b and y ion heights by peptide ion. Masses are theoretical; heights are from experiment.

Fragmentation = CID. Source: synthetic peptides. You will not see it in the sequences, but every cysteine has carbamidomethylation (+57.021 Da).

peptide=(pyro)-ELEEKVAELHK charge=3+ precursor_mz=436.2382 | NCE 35
142.589:0.020 "y2++"
147.113:0.110 "y1"
199.132:0.110 "y3++"
225.123:0.430 "b2"
263.653:0.090 "y4++"
284.172:0.130 "y2"
299.171:0.420 "y5++"
306.155:0.020 "b5++"
348.706:0.090 "y6++"
354.166:0.240 "b3"
355.690:0.630 "b6++"
391.208:0.060 "b7++"
397.256:0.610 "y3"
412.753:0.710 "y7++"
455.729:0.030 "b8++"
477.274:0.710 "y8++"
483.209:0.150 "b4"
512.271:0.070 "b9++"
526.298:0.870 "y4"
541.796:0.730 "y9++"
580.801:0.320 "b10++"
597.336:1.000 "y5"
598.338:0.340 "y10++"
611.304:0.380 "b5"
696.404:0.170 "y6"
710.372:0.510 "b6"
781.409:0.140 "b7"
824.499:0.010 "y7"
910.452:0.080 "b8"
1023.536:0.060 "b9"

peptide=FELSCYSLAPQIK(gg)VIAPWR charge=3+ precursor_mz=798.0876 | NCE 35
277.118:0.080 "b2"
390.202:0.040 "b3"
458.251:0.220 "y3"
477.234:0.020 "b4"
492.293:0.060 "y7++"
529.288:0.220 "y4"
548.835:0.030 "y8++"
612.864:0.010 "y9++"
637.265:0.020 "b5"
642.372:0.180 "y5"
661.391:1.000 "y10++"
696.909:0.180 "y11++"
741.441:0.110 "y6"
753.451:0.050 "y12++"
826.411:0.010 "b13++"
875.945:0.020 "b14++"
878.499:0.110 "y14++"
887.360:0.020 "b7"
932.487:0.020 "b15++"
958.514:0.080 "y15++"
983.578:0.060 "y7"
1000.444:0.040 "b8"
1002.030:0.180 "y16++"
1058.572:0.430 "y17++"
1071.482:0.110 "b9"
1096.663:0.020 "y8"
1321.774:0.070 "y10"
1392.811:0.020 "y11"
1409.677:0.020 "b12"

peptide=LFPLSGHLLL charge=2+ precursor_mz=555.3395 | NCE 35
245.186:0.010 "y2"
261.160:0.150 "b2"
425.263:1.000 "y8++"
433.250:0.020 "b8++"
471.297:0.010 "b4"
489.792:0.330 "b9++"
498.797:0.020 "y9++"
639.382:0.020 "y6"
752.409:0.010 "b7"
849.519:0.440 "y8"
865.493:0.020 "b8"
978.577:0.070 "b9"

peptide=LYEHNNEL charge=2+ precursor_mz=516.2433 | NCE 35
261.145:0.020 "y2"
277.155:0.100 "b2"
386.175:0.040 "b6++"
406.197:0.010 "b3"
450.696:1.000 "b7++"
459.701:0.030 "y7++"
489.230:0.040 "y4"
543.256:0.030 "b4"
626.289:0.030 "y5"
657.299:0.030 "b5"
755.332:0.190 "y6"
771.342:0.090 "b6"
900.385:0.290 "b7"
918.395:0.050 "y7"

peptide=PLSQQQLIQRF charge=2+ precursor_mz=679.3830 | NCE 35
211.144:0.071 "b2"
298.176:0.047 "b3"
322.187:0.212 "y2"
338.711:0.024 "y5++"
426.235:0.082 "b4"
450.246:0.482 "y3"
466.769:0.035 "y7++"
530.799:0.094 "y8++"
554.293:0.177 "b5"
563.330:0.529 "y4"
574.315:0.212 "y9++"
596.844:1.000 "b10++"
630.857:0.353 "y10++"
795.436:0.177 "b7"
804.473:0.388 "y6"
908.520:0.247 "b8"
932.531:0.259 "y7"
1036.579:0.094 "b9"
1060.590:0.082 "y8"
1147.622:0.506 "y9"
1260.706:0.035 "y10"